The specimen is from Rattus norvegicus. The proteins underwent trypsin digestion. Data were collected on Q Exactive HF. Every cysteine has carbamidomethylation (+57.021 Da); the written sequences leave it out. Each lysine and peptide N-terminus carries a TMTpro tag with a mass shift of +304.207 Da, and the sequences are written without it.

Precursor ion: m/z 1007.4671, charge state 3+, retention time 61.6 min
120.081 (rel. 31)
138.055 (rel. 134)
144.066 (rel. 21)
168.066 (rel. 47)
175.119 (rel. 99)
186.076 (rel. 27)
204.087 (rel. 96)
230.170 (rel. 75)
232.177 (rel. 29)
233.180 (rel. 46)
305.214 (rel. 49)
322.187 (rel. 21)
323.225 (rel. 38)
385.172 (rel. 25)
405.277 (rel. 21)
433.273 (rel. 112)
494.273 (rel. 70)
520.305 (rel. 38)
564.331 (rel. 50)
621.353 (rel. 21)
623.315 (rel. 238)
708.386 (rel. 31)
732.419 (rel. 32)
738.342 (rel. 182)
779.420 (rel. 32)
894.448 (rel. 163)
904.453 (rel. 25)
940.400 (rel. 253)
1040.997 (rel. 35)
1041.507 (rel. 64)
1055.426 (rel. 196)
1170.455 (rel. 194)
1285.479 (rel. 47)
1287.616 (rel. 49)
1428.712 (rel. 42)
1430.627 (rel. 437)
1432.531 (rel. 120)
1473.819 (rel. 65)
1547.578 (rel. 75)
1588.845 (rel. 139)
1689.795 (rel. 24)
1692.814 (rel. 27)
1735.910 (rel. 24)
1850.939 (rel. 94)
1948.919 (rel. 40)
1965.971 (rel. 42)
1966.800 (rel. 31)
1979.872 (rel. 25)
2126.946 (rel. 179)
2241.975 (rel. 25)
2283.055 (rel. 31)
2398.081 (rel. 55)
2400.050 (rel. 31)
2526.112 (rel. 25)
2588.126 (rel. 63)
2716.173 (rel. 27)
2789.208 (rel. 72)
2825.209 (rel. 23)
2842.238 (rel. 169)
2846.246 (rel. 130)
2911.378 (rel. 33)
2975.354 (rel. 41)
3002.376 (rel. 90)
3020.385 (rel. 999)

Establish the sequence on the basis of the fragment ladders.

The precursor ion (m/z 1007.4671, charge 3+) has a neutral mass of 3019.379 Da.

y series, read from the C-terminus, beginning at water plus a proton (19.018):
y1 175.119: +156.101 = R
y2 322.187: +147.068 = F
y4 494.273: +172.086 = a gap that could be A + T
y5 623.315: +129.042 = E
y6 738.342: +115.027 = D
y8 940.400: +202.058 = a gap that could be A + M, or D + S
y9 1055.426: +115.026 = D
y10 1170.455: +115.029 = D
y11 1285.479: +115.024 = D
y13 1547.578: +262.099 = a gap that could be D + F, or M + M
y14 1979.872: +432.294 = K(+304.21)
y15 2126.946: +147.074 = F
y16 2241.975: +115.029 = D
y18 2400.050: +158.075 = a gap that could be A + S, or G + T
y20 2588.126: +188.076 = a gap that could be G + M, or S + T
How far from the last y ion to MH+? 432.26 = Q with the terminal +304.21

Here is the b series, read from the N-terminus and starting from a proton (1.007):
b1 433.273: +432.266 = Q with the terminal +304.21
b2 520.305: +87.032 = S
b3 621.353: +101.048 = T
b4 708.386: +87.033 = S
b5 779.420: +71.034 = A
b6 894.448: +115.028 = D
b7 1041.507: +147.059 = F
b8 1473.819: +432.312 = K(+304.21)
b9 1588.845: +115.026 = D
b10 1735.910: +147.065 = F
b11 1850.939: +115.029 = D
b12 1965.971: +115.032 = D
b? 2283.055: +317.084 = an unresolved gap
b? 2398.081: +115.026 = D

These singly charged ions give only part of the sequence: QSTSADFKDFDDD<202.058>DE<172.086>FR.

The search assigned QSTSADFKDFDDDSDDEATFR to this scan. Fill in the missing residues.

SD weighs 202.059, for the gap of 202.058.
AT weighs 172.085, for the gap of 172.086.
Total: 3019.382 Da calculated, 3019.379 Da from the precursor.

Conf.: 99%
Assignments: 3020.385 prec, 940.400 y8, 623.315 y5, 1055.426 y9, 1170.455 y10, 738.342 y6, 2126.946 y15, 894.448 b6, 1588.845 b9, 433.273 b1, 175.119 y1, 1850.939 b11, 1547.578 y13, 494.273 y4, 1473.819 b8, 1041.507 b7, 2588.126 y20, 2398.081 b16, 305.214 intact tag, 1285.479 y11, 1965.971 b12, 520.305 b2, 1040.997 b13++, 779.420 b5, 2283.055 b15, 2400.050 y18, 708.386 b4, 120.081 imm. F, 1979.872 y14, 2241.975 y16, 1735.910 b10, 322.187 y2, 405.277 a1, 621.353 b3